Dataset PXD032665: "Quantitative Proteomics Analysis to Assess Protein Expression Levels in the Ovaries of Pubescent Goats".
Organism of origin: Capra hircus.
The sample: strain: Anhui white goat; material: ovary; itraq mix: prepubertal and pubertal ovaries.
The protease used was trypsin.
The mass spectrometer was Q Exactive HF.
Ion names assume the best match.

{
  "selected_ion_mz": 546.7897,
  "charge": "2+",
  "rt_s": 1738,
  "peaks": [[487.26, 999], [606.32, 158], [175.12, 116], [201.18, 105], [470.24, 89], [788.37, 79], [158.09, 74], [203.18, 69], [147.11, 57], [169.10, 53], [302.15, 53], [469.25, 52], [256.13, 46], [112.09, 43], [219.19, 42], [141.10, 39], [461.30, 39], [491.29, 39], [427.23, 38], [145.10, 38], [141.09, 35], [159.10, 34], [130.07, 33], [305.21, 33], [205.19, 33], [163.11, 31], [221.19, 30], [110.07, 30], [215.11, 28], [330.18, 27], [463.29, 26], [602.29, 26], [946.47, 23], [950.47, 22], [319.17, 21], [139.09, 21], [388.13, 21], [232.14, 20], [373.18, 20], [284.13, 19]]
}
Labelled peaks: y1 175.12 | y2 232.14 | y3 319.17 | y5 487.26 | y6 602.29 | b1 491.29 | b2 606.32 | y1-NH3 158.09 | y2-NH3 215.11 | y3-NH3 302.15 | y4-NH3 373.18 | y5-H2O 469.25 | y5-NH3 470.24 | a1 463.29 | internal-PA-CO 141.10 | internal-PA 169.10 | internal-PAS 256.13 | imm. R-NH3 112.09
Plausible peptides:
1. (+304.21)-WDPASGR (high, 98%)
Formula: C41[13C]7H73N14[15N]O14 | Monoisotopic mass: 1091.5667 Da | Error: -1.7 ppm | Stretches of unproven order: P3-A4